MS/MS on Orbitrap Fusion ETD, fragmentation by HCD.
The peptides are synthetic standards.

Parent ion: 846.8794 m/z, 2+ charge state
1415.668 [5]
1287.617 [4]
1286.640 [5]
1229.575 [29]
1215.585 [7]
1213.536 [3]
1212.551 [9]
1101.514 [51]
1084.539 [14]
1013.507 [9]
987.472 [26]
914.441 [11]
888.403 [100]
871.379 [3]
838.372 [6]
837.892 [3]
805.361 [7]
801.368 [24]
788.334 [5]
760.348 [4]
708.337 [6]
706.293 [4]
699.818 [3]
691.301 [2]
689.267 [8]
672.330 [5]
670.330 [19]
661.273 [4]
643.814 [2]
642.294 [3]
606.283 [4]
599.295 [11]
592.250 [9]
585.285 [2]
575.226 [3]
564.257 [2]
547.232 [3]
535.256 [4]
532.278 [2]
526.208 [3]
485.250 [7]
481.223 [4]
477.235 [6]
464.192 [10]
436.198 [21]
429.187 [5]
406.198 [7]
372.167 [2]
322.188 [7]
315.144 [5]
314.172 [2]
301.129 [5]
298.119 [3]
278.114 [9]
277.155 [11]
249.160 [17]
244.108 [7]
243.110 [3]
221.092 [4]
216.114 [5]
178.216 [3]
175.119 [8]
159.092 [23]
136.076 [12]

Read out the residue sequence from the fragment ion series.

Precursor: m/z 846.8794; charge: 2+; neutral mass: 1691.744 Da.

y ions: C-terminus first, starting mass water plus a proton (19.018):
y1 175.119: +156.101 = R
y2 322.188: +147.069 = F
y3 485.250: +163.062 = Y
y4 599.295: +114.045 = N
y5 670.330: +71.035 = A
y6 801.368: +131.038 = M
y7 888.403: +87.035 = S
y8 987.472: +99.069 = V
y9 1101.514: +114.042 = N
y10 1229.575: +128.061 = Q
y11 1415.668: +186.093 = W
MH+ exceeds the last y ion by 277.08, corresponding to unidentified residues

b series, read from the N-terminus, starting from a proton (1.007):
b2 221.092: +220.085 = a gap, perhaps G + Y
b3 278.114: +57.022 = G
b4 464.192: +186.078 = W
b5 592.250: +128.058 = Q
b6 706.293: +114.043 = N
b7 805.361: +99.068 = V

The steps fix [220.085 Da]GWQNVSMANYFR, where a mass stands for residues that they leave open.

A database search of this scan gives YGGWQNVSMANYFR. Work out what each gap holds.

220.085: YG, 220.085 by calculation
Whole peptide: calculated 1691.751 Da, measured 1691.744.

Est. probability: 90%
Fragment matches: Y immonium 136.08, W immonium 159.09, y1 175.12, int GW-CO 216.11, b2 221.09, int QN 243.11, int GW 244.11, b3 278.11, int GGW 301.13, int WQ 315.14, y2 322.19, int GWQ 372.17, int WQN 429.19, y7-NH3 2+ 436.20, b4 464.19, y3 485.25, a5 564.26, b5-NH3 575.23, b5 592.25, y4 599.30, y10-H2O 2+ 606.28, y5 670.33, b6-NH3 689.27, y11-NH3 2+ 699.82, b6 706.29, y11 2+ 708.34, b7-NH3 788.33, y6 801.37, b7 805.36, prec-NH3 2+ 838.37, y7-NH3 871.38, y7 888.40, y8 987.47, y9 1101.51, y10-NH3 1212.55, y10-NH3 isotope 1213.54, y10 1229.58, y11 1415.67